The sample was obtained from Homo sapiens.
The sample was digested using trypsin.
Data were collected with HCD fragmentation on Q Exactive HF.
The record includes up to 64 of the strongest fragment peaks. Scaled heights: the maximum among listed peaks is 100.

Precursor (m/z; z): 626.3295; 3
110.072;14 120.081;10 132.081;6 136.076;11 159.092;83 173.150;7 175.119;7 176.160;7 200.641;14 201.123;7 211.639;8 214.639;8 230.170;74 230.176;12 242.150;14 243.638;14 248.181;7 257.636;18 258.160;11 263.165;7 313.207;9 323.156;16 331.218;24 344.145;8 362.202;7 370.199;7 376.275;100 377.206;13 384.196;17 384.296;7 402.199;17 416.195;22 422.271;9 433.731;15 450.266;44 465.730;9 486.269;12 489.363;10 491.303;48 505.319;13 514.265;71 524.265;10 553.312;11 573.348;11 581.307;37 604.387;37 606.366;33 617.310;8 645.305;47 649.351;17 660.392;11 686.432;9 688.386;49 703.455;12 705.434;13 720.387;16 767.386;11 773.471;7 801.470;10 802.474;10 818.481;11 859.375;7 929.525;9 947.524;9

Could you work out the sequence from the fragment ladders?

The neutral mass is 1875.967 Da for the 3+ precursor at m/z 626.3295.

y fragments, read from the C-terminus, starting with one water and one proton (19.018):
y1 376.275: +357.257 = K(+229.16)
y2 491.303: +115.028 = D
y3 604.387: +113.084 = L/I
y4 703.455: +99.068 = V
y5 818.481: +115.026 = D
y6 947.524: +129.043 = E
Last y ion to MH+: 929.45 = a gap of unknown composition

With a proton (1.007) as the starting point, the b ladder from the N-terminus reads:
b1 377.206: +376.199 = M(+15.99) with the terminal +229.16
b2 514.265: +137.059 = H
b3 645.305: +131.040 = M

Between the cleavages of b 645.305 and y 947.524, by the precursor mass: 285.15 = a gap that may be E + R, or V + W (this step gives no order)

That gives [+229.1629]-M[+15.9949]HM(285.15 Da)EDVLDK[+229.1629]; these steps do not settle the rest. Any L could be I.

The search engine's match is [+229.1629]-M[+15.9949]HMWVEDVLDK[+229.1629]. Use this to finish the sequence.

Gap 285.15 -> WV (285.148)
Peptide mass: 1875.963 Da (calculated).

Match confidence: 99%
Marked peaks: y1 at 376.275, y2 at 491.303, y3 at 604.387, y4 at 703.455, y5 at 818.481, y6 at 947.524, b1 at 377.206, b2 at 514.265, b2 2+ at 257.636, b3 at 645.305, b3 2+ at 323.156, b4 2+ at 416.195, b5 2+ at 465.730, y4-NH3 at 686.432, b2-CH4SO at 450.266, b3-CH4SO at 581.307, b4-CH4SO at 767.386, a2 at 486.269, a3 at 617.310, internal VED at 344.145, imm(H) at 110.072, imm(W) at 159.092, cleaved tag at 230.170
Likely interfering peptide: [+229.1629]-TPPYLQLQVTEK[+229.1629] (3+), giving y2 at 505.319, y3 at 606.366, b4 at 688.386, y4 at 705.434, b5 at 801.470, b6 at 929.525